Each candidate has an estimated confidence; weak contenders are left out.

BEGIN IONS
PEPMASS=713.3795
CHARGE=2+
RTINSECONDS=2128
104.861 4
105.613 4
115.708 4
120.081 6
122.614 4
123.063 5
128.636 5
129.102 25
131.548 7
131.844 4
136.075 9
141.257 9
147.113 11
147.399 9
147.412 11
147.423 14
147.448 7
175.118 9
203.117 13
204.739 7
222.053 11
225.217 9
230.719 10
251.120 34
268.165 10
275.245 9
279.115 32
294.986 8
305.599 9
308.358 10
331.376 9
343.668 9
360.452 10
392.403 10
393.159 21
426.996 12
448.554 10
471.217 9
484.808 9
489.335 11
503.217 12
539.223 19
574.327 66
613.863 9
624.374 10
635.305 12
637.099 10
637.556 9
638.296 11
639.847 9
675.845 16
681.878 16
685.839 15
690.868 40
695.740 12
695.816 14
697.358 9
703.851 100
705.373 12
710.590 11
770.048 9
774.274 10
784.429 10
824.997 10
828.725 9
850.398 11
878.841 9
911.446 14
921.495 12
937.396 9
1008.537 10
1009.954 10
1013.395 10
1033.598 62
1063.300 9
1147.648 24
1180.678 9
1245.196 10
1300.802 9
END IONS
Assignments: 120.081 = immonium F; 129.102 = y1-H2O; 136.075 = immonium Y; 147.113 = y1; 251.120 = a2; 279.115 = b2; 393.159 = b3; 489.335 = y4; 574.327 = y10++; 639.847 = y11++; 1033.598 = y9; 1147.648 = y10
Leading candidate: FMNPYNAVLTKK (probable)
PTMs: none | Calculated mass: 1424.7486 Da | Precursor mass error: -2.9 ppm | Explained intensity: 28% | Bond coverage: 5 of 11 | Order not fixed by the main ion series: P4-V8, L9-K11

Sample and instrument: Ions fragmented via HCD. These are synthetic peptides, not a digest.